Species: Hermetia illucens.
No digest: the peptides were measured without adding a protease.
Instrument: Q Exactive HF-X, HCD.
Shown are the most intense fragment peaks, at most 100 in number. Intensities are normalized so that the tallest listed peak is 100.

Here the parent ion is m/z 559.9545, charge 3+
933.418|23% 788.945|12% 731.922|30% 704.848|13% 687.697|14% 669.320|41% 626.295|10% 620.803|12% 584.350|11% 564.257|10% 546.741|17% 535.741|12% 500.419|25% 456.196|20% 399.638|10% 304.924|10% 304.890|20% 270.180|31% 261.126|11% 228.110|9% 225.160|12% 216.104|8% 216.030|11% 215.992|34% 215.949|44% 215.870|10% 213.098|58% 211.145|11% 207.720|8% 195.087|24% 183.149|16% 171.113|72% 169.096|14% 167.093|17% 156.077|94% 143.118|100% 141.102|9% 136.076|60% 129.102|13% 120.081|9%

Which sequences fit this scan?
GLVAPLGHGYSGLGWGH
Confidence in the match: 99%
Also possible: nothing close

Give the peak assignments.
y1 = 156.077, y2 = 213.098, y4 = 456.196, y6 = 626.295, y9 = 933.418, y10++ = 535.741, y11++ = 564.257, y12++ = 620.803, y13++ = 669.320, y14++ = 704.848, b2 = 171.113, b3 = 270.180, y2-H2O = 195.087, a2 = 143.118, int AP-CO = 141.102, int AP = 169.096, int PL-CO = 183.149, int PL = 211.145, immonium Y = 136.076

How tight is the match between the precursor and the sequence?
The m/z should be 559.9547 in theory, so the error is -0.4 ppm.

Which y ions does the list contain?
y1, y2, y4, y6, y9, y10, y11, y12, y13 and y14.

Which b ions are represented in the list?
b2 and b3.